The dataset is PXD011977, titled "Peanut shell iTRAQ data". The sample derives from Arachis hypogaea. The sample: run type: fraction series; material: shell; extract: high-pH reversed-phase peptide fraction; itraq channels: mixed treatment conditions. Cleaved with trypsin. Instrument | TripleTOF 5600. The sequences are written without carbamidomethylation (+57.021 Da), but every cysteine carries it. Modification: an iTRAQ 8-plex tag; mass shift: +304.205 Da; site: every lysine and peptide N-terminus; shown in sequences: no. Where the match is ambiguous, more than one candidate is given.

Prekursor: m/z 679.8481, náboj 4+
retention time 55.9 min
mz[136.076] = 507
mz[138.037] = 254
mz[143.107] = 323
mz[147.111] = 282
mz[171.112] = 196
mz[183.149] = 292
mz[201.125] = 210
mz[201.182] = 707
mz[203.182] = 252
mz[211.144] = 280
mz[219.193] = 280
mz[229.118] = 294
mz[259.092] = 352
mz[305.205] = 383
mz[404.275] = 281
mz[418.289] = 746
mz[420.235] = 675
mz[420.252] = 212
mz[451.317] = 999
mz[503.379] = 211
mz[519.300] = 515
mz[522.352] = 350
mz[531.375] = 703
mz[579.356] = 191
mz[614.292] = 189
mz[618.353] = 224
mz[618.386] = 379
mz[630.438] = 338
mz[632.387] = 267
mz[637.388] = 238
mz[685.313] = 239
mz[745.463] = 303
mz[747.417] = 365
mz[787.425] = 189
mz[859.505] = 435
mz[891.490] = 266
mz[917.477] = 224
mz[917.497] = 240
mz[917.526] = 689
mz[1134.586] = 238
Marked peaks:
y1 +K	451.32
y2 +A	522.35
b1 +D	420.24
b2 +V	519.30
b3 +L	632.39
b4 +D	747.42
b6 +GS	891.49
b9 +SVG	1134.59
Possible identities:
1) DVLDGSSVGFVETLENDLAK 0.90
Modifications: only the fixed ones; Molecular formula: C105[13C]14H194N28[15N]2O41; Precursor mass error: -29.2 ppm; Explained intensity: 26%; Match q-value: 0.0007; Protein: 2,3-bisphosphoglycerate-independent phosphoglycerate mutase (Ahy_A04g018609, A0A445DE35); Protein positions: 172-191; Stretches of unproven order: G5-S6, S7-G9, F10-L18